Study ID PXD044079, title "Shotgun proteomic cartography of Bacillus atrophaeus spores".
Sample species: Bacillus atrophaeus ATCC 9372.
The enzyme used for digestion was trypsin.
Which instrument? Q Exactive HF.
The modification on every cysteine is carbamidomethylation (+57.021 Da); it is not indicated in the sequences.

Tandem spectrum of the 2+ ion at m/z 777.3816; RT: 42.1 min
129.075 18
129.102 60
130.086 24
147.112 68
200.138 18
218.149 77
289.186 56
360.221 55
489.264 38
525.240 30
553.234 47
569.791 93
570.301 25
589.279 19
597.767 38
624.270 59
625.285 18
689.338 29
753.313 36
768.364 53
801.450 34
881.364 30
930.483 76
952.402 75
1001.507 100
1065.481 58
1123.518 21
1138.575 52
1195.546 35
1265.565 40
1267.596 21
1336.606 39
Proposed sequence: ASQEHAEQAIEAAAK
Estimated probability: 0.99
Modified residues: none | Chemical formula: C64H104N20O25 | Explained intensity: 89% | Bond coverage: 11 of 14 | From protein: 1-pyrroline-5-carboxylate dehydrogenase (rocA, A0ABM5M4L2) | Position in protein: 70-84 | Protein's organism: Bacillus atrophaeus | Observed mass: 1552.749 Da
Explained peaks:
129.075 18 ?
129.102 60 y1-H2O
130.086 24 y1-NH3
147.112 68 y1
200.138 18 y2-H2O
218.149 77 y2
289.186 56 y3
360.221 55 y4
489.264 38 y5
525.240 30 a5
553.234 47 b5
569.791 93 y11²⁺
570.301 25 ?
589.279 19 ?
597.767 38 b11²⁺
624.270 59 b6
625.285 18 ?
689.338 29 y13-H2O²⁺
753.313 36 b7
768.364 53 prec-H2O²⁺
801.450 34 y8
881.364 30 b8
930.483 76 y9
952.402 75 b9
1001.507 100 y10
1065.481 58 b10
1123.518 21 ?
1138.575 52 y11
1195.546 35 ?
1265.565 40 b12
1267.596 21 ?
1336.606 39 b13